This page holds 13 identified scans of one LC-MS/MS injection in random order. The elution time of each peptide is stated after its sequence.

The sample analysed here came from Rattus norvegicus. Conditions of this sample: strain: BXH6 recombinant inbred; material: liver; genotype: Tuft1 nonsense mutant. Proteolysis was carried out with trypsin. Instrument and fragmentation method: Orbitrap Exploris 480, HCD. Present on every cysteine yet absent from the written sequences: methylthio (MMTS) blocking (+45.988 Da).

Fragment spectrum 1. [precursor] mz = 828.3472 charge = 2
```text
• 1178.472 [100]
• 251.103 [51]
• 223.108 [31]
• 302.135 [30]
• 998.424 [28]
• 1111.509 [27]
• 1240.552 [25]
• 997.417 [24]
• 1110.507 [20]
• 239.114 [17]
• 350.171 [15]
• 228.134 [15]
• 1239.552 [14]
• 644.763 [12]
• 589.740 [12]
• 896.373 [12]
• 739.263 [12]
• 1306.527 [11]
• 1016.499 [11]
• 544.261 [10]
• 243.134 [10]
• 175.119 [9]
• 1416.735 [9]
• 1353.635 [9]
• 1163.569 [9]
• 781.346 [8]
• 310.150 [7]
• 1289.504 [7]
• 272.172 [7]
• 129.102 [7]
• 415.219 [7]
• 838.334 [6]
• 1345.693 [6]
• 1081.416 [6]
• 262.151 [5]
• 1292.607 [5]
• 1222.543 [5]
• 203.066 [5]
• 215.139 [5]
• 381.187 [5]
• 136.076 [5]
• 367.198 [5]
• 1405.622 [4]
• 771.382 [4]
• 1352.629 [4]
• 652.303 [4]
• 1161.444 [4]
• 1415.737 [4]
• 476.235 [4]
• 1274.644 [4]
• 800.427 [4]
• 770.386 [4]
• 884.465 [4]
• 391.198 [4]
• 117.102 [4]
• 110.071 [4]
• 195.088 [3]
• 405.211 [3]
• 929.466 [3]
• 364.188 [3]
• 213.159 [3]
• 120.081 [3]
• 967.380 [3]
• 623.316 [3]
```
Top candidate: SYVQPNEVCNWDR
How sure: strong, 90%
Fragment annotation: [(136.076, "immonium Y"), (175.119, "y1+"), (223.108, "a2+"), (228.134, "int. VQ"), (251.103, "b2+"), (350.171, "b3+"), (391.198, "int. YVQ"), (589.740, "y9++"), (644.763, "y10-H2O++"), (739.263, "y5+"), (838.334, "y6+"), (967.380, "y7+"), (1081.416, "y8+"), (1161.444, "y9-NH3+"), (1178.472, "y9+"), (1289.504, "y10-NH3+"), (1306.527, "y10+")]
RT (min): 81.8

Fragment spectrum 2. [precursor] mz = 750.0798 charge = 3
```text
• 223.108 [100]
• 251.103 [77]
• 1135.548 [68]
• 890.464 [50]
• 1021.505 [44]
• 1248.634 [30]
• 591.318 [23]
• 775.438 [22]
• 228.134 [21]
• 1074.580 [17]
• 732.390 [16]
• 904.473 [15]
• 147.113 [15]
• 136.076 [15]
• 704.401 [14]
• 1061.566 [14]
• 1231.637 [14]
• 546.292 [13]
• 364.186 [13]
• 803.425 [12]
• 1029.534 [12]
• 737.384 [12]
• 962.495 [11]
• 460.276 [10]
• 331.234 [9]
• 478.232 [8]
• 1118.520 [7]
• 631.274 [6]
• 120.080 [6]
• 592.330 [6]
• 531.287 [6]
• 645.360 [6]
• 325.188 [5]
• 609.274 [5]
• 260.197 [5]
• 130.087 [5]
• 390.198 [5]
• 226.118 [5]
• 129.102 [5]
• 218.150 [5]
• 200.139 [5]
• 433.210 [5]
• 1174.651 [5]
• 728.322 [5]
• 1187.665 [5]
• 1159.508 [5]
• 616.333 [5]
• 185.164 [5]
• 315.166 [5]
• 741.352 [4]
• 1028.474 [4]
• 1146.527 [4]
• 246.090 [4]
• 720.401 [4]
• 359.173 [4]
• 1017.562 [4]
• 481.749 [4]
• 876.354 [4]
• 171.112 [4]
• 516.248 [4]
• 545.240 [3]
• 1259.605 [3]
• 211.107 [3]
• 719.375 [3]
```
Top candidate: LGGSPDPLPQVIGLTASVGVGDAK
How sure: very strong, 99%
Fragment annotation: [(129.102, "y1-H2O+"), (130.087, "y1-NH3+"), (147.113, "y1+"), (171.112, "b2+"), (200.139, "a3+"), (218.150, "y2+"), (228.134, "b3+"), (315.166, "b4+"), (325.188, "int. PQV"), (390.198, "y4+"), (546.292, "y6+"), (645.360, "y7+"), (719.375, "b8-H2O+"), (732.390, "y8+"), (737.384, "b8+"), (803.425, "y9+"), (904.473, "y10+"), (962.495, "b10+"), (1017.562, "y11+"), (1061.566, "b11+"), (1074.580, "y12+"), (1174.651, "b12+"), (1187.665, "y13+")]
Further peaks fit a co-eluting peptide: SYLNMDAIMEAIK (2+), giving b2+ 251.103, y2+ 260.197, y3+ 331.234, b3+ 364.186, y4+ 460.276, b4+ 478.232, y5+ 591.318, b5+ 609.274, y6+ 704.401, y7+ 775.438, y8+ 890.464, y9+ 1021.505, y10+ 1135.548, y11+ 1248.634
RT (min): 111.9

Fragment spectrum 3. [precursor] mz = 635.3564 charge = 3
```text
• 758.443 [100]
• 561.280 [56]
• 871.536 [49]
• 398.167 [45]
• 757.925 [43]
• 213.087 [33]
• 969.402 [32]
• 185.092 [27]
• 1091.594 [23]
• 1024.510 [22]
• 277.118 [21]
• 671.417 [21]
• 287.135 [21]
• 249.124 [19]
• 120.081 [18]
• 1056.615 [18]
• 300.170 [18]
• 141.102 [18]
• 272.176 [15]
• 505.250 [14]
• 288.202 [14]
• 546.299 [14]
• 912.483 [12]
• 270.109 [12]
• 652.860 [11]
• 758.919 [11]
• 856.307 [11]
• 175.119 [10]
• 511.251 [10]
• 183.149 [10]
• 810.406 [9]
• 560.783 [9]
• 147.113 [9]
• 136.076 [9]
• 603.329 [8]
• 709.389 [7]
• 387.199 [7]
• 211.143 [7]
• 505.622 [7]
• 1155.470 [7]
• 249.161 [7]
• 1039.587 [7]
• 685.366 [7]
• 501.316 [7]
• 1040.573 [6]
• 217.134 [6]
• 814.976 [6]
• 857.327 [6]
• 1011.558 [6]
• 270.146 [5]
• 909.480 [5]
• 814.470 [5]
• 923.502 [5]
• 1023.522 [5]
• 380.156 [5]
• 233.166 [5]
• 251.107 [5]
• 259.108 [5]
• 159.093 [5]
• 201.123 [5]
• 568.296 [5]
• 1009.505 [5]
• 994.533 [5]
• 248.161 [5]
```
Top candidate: EFLPIVGHVQVAQVPDR
How sure: very strong, 99%
Fragment annotation: [(120.081, "immonium F"), (175.119, "y1+"), (249.124, "a2+"), (259.108, "b2-H2O+"), (277.118, "b2+"), (387.199, "y3+"), (505.622, "y14+++"), (603.329, "y11++"), (652.860, "y12++"), (685.366, "y6+"), (709.389, "y13++"), (757.925, "y14++"), (814.470, "y15++"), (814.976, "y15++ M+1"), (912.483, "y8+"), (994.533, "y9-NH3+"), (1011.558, "y9+")]
RT (min): 85.7

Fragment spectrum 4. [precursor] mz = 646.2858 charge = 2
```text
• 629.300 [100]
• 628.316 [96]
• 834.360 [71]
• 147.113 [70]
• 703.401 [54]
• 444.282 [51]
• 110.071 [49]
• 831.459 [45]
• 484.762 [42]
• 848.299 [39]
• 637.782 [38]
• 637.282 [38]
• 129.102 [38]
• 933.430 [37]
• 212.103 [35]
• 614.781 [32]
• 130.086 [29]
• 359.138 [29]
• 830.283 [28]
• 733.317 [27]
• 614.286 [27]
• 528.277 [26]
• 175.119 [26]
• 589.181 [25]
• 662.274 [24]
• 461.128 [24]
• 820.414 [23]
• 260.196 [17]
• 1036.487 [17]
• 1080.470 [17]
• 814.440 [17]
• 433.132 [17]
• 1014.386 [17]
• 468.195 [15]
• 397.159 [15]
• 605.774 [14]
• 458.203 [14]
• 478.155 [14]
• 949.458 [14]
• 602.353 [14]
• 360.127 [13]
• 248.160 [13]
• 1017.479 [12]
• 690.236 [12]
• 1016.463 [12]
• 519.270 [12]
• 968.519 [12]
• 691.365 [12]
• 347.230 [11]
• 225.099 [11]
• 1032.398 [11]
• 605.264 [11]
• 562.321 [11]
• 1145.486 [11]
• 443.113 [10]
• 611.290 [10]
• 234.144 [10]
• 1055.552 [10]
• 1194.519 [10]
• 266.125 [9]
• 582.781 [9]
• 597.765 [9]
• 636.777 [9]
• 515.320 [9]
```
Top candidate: SCSHQTSAPSLK
How sure: strong, 90%
Fragment annotation: [(110.071, "immonium H"), (129.102, "y1-H2O+"), (130.086, "y1-NH3+"), (147.113, "y1+"), (225.099, "int. SH"), (260.196, "y2+"), (266.125, "int. HQ"), (347.230, "y3+"), (433.132, "a4+"), (443.113, "b4-H2O+"), (444.282, "y4+"), (461.128, "b4+"), (484.762, "y9++"), (515.320, "y5+"), (519.270, "y10-H2O++"), (528.277, "y10++"), (589.181, "b5+"), (602.353, "y6+"), (637.282, "p-H2O++"), (637.782, "p-NH3++"), (690.236, "b6+"), (703.401, "y7+"), (814.440, "y8-NH3+"), (831.459, "y8+"), (848.299, "b8+"), (968.519, "y9+"), (1014.386, "b10-H2O+"), (1032.398, "b10+"), (1055.552, "y10+"), (1145.486, "b11+")]
RT (min): 24.6

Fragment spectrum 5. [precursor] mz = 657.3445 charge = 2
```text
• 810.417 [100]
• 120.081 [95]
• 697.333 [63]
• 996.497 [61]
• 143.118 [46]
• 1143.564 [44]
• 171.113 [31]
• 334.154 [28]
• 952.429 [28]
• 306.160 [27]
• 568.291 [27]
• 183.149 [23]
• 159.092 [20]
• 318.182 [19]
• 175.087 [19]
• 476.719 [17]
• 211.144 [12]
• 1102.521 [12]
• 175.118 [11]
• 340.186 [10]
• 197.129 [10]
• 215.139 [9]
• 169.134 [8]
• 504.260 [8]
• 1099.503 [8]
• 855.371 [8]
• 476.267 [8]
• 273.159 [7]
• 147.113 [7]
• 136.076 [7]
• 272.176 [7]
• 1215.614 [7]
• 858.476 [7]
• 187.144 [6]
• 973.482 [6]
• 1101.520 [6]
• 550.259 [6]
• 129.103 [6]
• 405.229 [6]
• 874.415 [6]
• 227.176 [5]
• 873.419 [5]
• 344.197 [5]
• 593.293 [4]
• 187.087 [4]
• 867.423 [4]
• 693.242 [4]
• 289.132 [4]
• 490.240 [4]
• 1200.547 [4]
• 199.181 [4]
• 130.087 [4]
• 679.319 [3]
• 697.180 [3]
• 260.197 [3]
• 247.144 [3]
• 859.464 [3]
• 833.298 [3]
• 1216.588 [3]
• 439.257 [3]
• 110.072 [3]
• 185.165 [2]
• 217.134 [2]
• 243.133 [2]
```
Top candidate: AVFWIEYVMR
How sure: very strong, 99%
Fragment annotation: [(120.081, "immonium F"), (136.076, "immonium Y"), (143.118, "a2+"), (159.092, "immonium W"), (171.113, "b2+"), (175.118, "y1+"), (215.139, "int. IE-CO"), (243.133, "int. IE"), (247.144, "int. VF"), (289.132, "y2-NH3+"), (306.160, "y2+"), (318.182, "b3+"), (334.154, "int. FW"), (405.229, "y3+"), (476.267, "a4+"), (490.240, "y7-NH3++"), (504.260, "b4+"), (568.291, "y4+"), (679.319, "y5-H2O+"), (697.333, "y5+"), (810.417, "y6+"), (996.497, "y7+"), (1143.564, "y8+")]
RT (min): 115.1

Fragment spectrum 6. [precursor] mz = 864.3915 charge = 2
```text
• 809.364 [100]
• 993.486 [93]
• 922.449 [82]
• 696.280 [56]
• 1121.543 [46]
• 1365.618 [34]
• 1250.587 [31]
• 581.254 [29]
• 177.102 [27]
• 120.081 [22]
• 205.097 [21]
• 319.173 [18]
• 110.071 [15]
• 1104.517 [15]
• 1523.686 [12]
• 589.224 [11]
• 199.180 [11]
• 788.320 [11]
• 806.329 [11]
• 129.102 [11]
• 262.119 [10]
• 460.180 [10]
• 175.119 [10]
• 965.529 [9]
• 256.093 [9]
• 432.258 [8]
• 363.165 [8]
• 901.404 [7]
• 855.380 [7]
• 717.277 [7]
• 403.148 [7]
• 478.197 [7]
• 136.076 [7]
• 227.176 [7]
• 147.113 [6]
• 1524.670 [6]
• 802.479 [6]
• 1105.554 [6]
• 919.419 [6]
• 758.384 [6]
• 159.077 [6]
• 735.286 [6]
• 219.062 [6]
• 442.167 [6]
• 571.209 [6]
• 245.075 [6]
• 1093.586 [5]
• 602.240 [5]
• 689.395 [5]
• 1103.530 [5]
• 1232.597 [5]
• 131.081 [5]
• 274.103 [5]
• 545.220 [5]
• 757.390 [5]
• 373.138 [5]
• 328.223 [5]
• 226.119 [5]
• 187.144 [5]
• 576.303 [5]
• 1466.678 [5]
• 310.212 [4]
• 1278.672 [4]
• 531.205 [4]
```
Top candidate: GFGTDEQAIIDCLGSR
How sure: very strong, 99%
Fragment annotation: [(120.081, "immonium F"), (131.081, "int. GT-CO"), (159.077, "int. GT"), (175.119, "y1+"), (177.102, "a2+"), (199.180, "int. II-CO"), (205.097, "b2+"), (227.176, "int. II"), (245.075, "int. DE"), (256.093, "int. GTD-H2O"), (262.119, "b3+"), (274.103, "int. GTD"), (319.173, "y3+"), (363.165, "b4+"), (373.138, "int. DEQ"), (403.148, "int. GTDE"), (432.258, "y4+"), (460.180, "b5-H2O+"), (478.197, "b5+"), (581.254, "y5+"), (589.224, "b6-H2O+"), (696.280, "y6+"), (717.277, "b7-H2O+"), (788.320, "b8-H2O+"), (806.329, "b8+"), (809.364, "y7+"), (855.380, "p-H2O++"), (901.404, "b9-H2O+"), (919.419, "b9+"), (922.449, "y8+"), (993.486, "y9+"), (1103.530, "y10-H2O+"), (1104.517, "y10-NH3+"), (1121.543, "y10+"), (1250.587, "y11+"), (1365.618, "y12+"), (1466.678, "y13+"), (1523.686, "y14+")]
RT (min): 110.3

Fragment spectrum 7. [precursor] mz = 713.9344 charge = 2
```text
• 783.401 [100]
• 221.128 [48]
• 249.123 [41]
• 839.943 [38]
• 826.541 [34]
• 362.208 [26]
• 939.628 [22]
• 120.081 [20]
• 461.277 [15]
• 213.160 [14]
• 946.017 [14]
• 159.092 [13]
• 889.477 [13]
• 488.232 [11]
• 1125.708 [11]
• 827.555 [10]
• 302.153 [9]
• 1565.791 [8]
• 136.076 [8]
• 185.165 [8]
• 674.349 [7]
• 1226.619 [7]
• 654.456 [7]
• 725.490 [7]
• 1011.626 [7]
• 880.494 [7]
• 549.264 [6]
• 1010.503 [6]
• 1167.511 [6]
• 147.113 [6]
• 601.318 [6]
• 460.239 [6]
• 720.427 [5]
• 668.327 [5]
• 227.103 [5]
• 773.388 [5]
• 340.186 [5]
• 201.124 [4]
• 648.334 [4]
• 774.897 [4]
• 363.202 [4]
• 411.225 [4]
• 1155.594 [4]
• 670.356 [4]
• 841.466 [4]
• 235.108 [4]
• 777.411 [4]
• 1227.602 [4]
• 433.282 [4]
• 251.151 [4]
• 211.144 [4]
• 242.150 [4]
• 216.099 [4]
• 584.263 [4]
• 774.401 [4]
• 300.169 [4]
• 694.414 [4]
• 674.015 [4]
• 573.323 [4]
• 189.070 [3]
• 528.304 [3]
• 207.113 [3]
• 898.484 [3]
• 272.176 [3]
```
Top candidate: MGLWITAPIALLK
How sure: very strong, 99%
Fragment annotation: [(147.113, "y1+"), (159.092, "immonium W"), (189.070, "b2+"), (302.153, "b3+"), (460.239, "a4+"), (488.232, "b4+"), (573.323, "a5+"), (601.318, "b5+"), (654.456, "y6+"), (725.490, "y7+"), (826.541, "y8+"), (939.628, "y9+"), (1125.708, "y10+")]
RT (min): 128.0

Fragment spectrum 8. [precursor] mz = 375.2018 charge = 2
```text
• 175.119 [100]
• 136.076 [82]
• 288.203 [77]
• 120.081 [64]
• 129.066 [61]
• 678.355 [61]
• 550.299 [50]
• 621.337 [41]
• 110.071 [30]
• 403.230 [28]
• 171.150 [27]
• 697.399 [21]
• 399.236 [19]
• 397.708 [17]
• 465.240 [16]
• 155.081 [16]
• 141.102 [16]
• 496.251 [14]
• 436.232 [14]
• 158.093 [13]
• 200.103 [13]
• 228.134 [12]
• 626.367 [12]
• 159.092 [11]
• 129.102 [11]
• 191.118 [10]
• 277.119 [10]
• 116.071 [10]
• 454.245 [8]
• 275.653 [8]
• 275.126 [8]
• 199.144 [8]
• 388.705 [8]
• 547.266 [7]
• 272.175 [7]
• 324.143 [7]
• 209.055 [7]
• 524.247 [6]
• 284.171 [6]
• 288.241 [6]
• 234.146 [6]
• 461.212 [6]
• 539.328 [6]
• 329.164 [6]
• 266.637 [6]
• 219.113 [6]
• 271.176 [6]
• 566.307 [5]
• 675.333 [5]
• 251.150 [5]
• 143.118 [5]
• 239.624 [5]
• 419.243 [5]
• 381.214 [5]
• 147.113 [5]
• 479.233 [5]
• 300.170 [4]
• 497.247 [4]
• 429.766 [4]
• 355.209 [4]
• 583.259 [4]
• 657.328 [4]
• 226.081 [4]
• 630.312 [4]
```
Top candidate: AGAFDLR
How sure: very strong, 99%
Fragment annotation: [(120.081, "immonium F"), (129.066, "b2+"), (158.093, "y1-NH3+"), (175.119, "y1+"), (191.118, "int. AF-CO"), (200.103, "b3+"), (219.113, "int. AF"), (271.176, "y2-NH3+"), (275.653, "y4++"), (288.203, "y2+"), (329.164, "b4-H2O+"), (403.230, "y3+"), (550.299, "y4+"), (621.337, "y5+"), (678.355, "y6+")]
RT (min): 43.1

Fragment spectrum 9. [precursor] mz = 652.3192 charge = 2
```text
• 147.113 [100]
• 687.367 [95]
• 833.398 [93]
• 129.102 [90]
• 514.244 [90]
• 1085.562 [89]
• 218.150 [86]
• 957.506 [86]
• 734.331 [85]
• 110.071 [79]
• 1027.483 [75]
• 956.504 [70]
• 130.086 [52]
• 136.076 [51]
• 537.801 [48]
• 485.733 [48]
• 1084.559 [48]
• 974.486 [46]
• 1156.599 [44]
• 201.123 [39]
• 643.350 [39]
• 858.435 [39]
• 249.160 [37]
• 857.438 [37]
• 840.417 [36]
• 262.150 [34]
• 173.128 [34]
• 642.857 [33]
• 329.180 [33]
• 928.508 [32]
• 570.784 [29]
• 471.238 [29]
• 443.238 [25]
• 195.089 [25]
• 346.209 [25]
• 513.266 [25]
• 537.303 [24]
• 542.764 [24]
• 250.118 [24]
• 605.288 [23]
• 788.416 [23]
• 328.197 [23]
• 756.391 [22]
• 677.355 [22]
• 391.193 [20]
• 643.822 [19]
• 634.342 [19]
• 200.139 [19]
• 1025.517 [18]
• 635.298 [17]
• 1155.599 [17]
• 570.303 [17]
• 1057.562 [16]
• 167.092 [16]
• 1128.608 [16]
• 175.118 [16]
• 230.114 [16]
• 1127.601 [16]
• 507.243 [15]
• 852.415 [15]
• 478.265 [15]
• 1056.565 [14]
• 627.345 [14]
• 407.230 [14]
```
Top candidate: YLGHVEVDESR
How sure: very strong, 99%
Fragment annotation: [(110.071, "immonium H"), (136.076, "immonium Y"), (175.118, "y1+"), (249.160, "a2+"), (262.150, "y2+"), (391.193, "y3+"), (443.238, "a4+"), (471.238, "b4+"), (485.733, "y8++"), (514.244, "y9++"), (570.303, "b5+"), (570.784, "y10++"), (605.288, "y5+"), (734.331, "y6+"), (833.398, "y7+"), (1027.483, "y9+")]
Further peaks fit a co-eluting peptide: LDRLEETVQAK (2+), giving y1+ 147.113, y2+ 218.150, y3+ 346.209, b5+ 627.345, b6+ 756.391, b7+ 857.438, b8+ 956.504, b9+ 1084.559, b10+ 1155.599
RT (min): 33.5

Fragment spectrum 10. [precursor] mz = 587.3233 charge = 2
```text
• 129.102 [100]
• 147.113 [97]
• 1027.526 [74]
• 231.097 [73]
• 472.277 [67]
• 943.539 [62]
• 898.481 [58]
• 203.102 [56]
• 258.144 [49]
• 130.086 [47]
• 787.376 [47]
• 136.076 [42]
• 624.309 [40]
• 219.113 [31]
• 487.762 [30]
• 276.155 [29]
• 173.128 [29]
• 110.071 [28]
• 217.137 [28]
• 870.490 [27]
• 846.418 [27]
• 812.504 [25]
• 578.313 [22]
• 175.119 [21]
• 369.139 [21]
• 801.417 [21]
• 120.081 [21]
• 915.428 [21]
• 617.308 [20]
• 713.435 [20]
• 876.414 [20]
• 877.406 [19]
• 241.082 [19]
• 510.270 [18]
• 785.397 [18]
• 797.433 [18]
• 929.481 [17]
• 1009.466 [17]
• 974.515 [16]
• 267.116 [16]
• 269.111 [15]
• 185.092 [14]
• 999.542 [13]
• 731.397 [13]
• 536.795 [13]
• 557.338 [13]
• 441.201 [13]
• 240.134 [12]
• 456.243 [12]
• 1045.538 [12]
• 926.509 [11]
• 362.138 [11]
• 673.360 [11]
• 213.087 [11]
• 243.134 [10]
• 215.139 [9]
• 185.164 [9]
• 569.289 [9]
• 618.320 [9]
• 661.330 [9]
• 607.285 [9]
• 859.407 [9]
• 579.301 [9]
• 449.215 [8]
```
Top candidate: TEMVRPALEK
How sure: very strong, 99%
Fragment annotation: [(129.102, "y1-H2O+"), (130.086, "y1-NH3+"), (147.113, "y1+"), (203.102, "a2+"), (213.087, "b2-H2O+"), (215.139, "int. LE-CO"), (231.097, "b2+"), (243.134, "int. LE"), (258.144, "y2-H2O+"), (276.155, "y2+"), (362.138, "b3+"), (472.277, "y8++"), (536.795, "y9++"), (578.313, "p-H2O++"), (617.308, "b5+"), (713.435, "y6+"), (785.397, "b7+"), (812.504, "y7+"), (870.490, "a8+"), (898.481, "b8+"), (926.509, "y8-NH3+"), (943.539, "y8+"), (1027.526, "b9+")]
RT (min): 31.9

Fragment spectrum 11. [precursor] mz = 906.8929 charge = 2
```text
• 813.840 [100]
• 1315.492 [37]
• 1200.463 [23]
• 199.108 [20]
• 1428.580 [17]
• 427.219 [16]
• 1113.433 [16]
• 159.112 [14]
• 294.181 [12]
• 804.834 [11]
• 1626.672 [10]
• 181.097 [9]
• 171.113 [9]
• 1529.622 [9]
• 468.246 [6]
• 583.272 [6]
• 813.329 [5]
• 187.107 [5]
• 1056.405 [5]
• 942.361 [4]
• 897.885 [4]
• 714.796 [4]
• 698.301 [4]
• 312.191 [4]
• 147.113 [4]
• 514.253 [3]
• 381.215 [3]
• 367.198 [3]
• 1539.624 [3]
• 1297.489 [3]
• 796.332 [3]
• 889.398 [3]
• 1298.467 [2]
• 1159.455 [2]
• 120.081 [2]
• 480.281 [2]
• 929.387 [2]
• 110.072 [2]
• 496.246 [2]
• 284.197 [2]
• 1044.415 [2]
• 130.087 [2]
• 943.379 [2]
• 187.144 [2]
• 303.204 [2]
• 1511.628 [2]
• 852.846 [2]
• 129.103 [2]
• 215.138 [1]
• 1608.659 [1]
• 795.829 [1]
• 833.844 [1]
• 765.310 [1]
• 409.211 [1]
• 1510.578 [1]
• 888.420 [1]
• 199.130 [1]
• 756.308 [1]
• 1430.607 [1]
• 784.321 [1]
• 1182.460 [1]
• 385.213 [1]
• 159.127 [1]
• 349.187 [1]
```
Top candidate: SVPTIDSGNEDDDSSFK
How sure: very strong, 99%
Fragment annotation: [(120.081, "immonium F"), (129.103, "y1-H2O+"), (130.087, "y1-NH3+"), (147.113, "y1+"), (159.112, "a2+"), (171.113, "int. PT-CO"), (181.097, "int. PT-H2O"), (187.107, "b2+"), (187.144, "int. TI-CO"), (199.108, "int. PT"), (215.138, "int. TI"), (294.181, "y2+"), (312.191, "int. PTI"), (367.198, "b4-H2O+"), (381.215, "y3+"), (385.213, "b4+"), (427.219, "int. PTID"), (468.246, "y4+"), (480.281, "b5-H2O+"), (514.253, "int. PTIDS"), (583.272, "y5+"), (698.301, "y6+"), (714.796, "y13++"), (756.308, "y14-H2O++"), (765.310, "y14++"), (804.834, "y15-H2O++"), (813.329, "y7+"), (813.840, "y15++"), (897.885, "p-H2O++"), (942.361, "y8+"), (1056.405, "y9+"), (1113.433, "y10+"), (1182.460, "y11-H2O+"), (1200.463, "y11+"), (1297.489, "y12-H2O+"), (1298.467, "y12-NH3+"), (1315.492, "y12+"), (1428.580, "y13+"), (1511.628, "y14-H2O+"), (1529.622, "y14+"), (1608.659, "y15-H2O+"), (1626.672, "y15+")]
RT (min): 54.1

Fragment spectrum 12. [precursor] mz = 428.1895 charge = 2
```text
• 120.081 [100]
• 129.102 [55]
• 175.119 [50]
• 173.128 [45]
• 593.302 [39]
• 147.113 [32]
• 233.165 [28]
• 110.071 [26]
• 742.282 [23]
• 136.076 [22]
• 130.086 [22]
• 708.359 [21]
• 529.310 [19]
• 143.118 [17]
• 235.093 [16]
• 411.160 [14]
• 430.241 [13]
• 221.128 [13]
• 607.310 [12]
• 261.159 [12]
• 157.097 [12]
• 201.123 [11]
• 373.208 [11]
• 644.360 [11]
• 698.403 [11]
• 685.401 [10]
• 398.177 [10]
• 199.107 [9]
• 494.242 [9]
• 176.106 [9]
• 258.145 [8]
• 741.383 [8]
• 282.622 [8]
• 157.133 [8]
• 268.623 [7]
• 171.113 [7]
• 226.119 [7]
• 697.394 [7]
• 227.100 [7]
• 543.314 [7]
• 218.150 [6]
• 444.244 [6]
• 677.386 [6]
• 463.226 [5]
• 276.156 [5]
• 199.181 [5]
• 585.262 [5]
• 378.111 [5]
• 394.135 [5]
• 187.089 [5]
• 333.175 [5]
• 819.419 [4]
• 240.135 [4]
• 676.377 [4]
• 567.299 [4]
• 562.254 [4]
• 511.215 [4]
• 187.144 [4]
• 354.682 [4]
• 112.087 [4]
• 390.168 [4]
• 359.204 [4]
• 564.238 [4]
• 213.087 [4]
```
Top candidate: LCGPYEK
How sure: strong, 95%
Fragment annotation: [(129.102, "y1-H2O+"), (130.086, "y1-NH3+"), (136.076, "immonium Y"), (147.113, "y1+"), (235.093, "a2+"), (258.145, "y2-H2O+"), (276.156, "y2+"), (593.302, "y5+"), (742.282, "y6+")]
RT (min): 38.9

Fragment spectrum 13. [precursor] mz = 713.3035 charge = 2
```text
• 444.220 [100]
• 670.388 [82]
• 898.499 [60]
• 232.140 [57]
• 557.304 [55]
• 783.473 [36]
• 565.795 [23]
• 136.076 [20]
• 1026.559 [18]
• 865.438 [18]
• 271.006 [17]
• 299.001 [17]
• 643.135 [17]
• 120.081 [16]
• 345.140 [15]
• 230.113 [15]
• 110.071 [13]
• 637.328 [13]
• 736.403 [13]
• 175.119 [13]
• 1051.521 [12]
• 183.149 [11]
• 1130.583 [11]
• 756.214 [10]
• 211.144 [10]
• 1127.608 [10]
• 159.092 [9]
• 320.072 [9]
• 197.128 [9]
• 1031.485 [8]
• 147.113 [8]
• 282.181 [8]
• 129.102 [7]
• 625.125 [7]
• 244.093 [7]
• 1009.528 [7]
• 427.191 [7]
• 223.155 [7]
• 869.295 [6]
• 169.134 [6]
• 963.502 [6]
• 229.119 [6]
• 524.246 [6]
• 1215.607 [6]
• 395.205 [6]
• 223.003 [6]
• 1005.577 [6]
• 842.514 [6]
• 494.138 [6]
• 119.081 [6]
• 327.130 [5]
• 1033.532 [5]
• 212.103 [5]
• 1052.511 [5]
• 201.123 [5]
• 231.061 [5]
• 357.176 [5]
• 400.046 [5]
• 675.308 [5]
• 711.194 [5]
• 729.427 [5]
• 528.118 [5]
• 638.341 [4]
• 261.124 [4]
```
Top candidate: CCTQDILLPDGR
How sure: very strong, 99%
Fragment annotation: [(175.119, "y1+"), (183.149, "int. LP-CO"), (201.123, "int. DI-CO"), (211.144, "int. LP"), (212.103, "int. TQ-H2O"), (229.119, "int. DI"), (230.113, "int. TQ"), (232.140, "y2+"), (244.093, "int. QD"), (271.006, "a2+"), (299.001, "b2+"), (327.130, "int. TQD-H2O"), (345.140, "int. TQD"), (357.176, "int. QDI"), (400.046, "b3+"), (427.191, "y4-NH3+"), (444.220, "y4+"), (494.138, "int. CTQD"), (557.304, "y5+"), (625.125, "b5-H2O+"), (643.135, "b5+"), (670.388, "y6+"), (756.214, "b6+"), (783.473, "y7+"), (869.295, "b7+"), (898.499, "y8+"), (1009.528, "y9-NH3+"), (1026.559, "y9+"), (1127.608, "y10+")]
Further peaks fit a co-eluting peptide: DDGSWEVIEGYR (2+), giving b2+ 231.061, y3+ 395.205, y4+ 524.246, y5+ 637.328, y6+ 736.403, y7+ 865.438, y8+ 1051.521
RT (min): 87.6